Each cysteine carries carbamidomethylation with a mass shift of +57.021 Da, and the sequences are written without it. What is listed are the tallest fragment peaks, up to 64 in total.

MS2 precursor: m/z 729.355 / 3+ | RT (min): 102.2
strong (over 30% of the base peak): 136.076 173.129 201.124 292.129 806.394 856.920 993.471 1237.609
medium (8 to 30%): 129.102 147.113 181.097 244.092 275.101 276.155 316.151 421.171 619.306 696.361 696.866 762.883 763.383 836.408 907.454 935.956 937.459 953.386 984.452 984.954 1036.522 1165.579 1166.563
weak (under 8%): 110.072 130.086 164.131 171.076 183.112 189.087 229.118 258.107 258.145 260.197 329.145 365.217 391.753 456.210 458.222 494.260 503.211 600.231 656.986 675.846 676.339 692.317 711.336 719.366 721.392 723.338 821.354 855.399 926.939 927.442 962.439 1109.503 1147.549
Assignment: SLDGTTSSSIPLYRSSEEEK
Probability: 99%
Other possibilities: none
Modified residues: none
Backbone bonds with an ion: 11 of 19
Protein match: Sorbin and SH3 domain-containing protein 2 (SORBS2, O94875)
Taxon: Homo sapiens
Order not fixed by the main ion series: S1-L2, P11-E18
Fragment ions: y(1)+ (147.113); y(2)+ (276.155); y(10)+ (1237.609); y(10)++ (619.306); y(11)++ (675.846); y(12)++ (719.366); y(13)++ (762.883); y(14)++ (806.394); y(15)++ (856.920); y(16)++ (907.454); y(17)++ (935.956); y(18)++ (993.471); b(2)+ (201.124); b(3)+ (316.151); y(1)-H2O+ (129.102); y(1)-NH3+ (130.086); y(2)-H2O+ (258.145); y(17)-H2O++ (926.939); y(17)-NH3++ (927.442); y(18)-H2O++ (984.452); y(18)-NH3++ (984.954); b(2)-H2O+ (183.112); b(5)-H2O+ (456.210); a(2)+ (173.129); int TS-H2O (171.076); int TS (189.087); int LD (229.118); imm Y (136.076); y(13)++ M+1 (763.383)

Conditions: Species sampled: Homo sapiens. Fragmented by HCD.